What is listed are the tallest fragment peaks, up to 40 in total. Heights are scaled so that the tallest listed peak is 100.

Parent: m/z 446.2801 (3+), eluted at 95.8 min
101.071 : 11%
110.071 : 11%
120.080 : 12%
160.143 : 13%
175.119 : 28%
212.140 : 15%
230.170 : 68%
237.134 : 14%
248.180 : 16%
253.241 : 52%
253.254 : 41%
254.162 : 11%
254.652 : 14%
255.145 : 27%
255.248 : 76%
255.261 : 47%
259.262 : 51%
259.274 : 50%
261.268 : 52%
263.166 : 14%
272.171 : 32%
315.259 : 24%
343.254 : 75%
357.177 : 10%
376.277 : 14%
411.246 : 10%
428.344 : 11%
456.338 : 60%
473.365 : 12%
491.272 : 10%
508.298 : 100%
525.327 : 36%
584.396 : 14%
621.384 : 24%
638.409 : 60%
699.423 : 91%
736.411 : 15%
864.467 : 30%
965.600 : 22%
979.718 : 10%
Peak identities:
* 508.298 = y4-17
* 699.423 = b4
* 343.254 = b1
* 230.170 = cleaved tag
* 638.409 = y5
* 456.338 = b2
* 525.327 = y4
* 272.171 = y2
* 864.467 = y7-17
* 175.119 = y1
* 255.145 = y2-17
* 315.259 = a1
* 621.384 = y5-17
* 736.411 = y6-17
* 263.166 = y4^2
* 584.396 = b3
* 254.652 = y4-17^2
* 428.344 = a2
* 254.162 = y2-18
* 101.071 = Q immonium
* 357.177 = internal IQD
* 411.246 = y3-17
Possible identities:
#1 (tmt)-LIQDLPRPR | 0.99
Calculated monoisotopic mass: 1335.8190 Da
Explained intensity: 60%
Bonds covered: 7 of 8
Residues the ladder does not order: P6-R7

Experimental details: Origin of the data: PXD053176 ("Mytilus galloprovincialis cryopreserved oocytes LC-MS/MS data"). In terms of species, the sample is from Mytilus galloprovincialis. Recorded for this sample: material: oocytes; multiplexed conditions: seawater control, DMSO 1.5 M, ethylene glycol 1.5 M, each cryoprotectant with flash freezing or monitored slow freezing; fraction: 7. Proteins were cut into peptides with trypsin. For these measurements the instrument was LTQ Orbitrap Elite.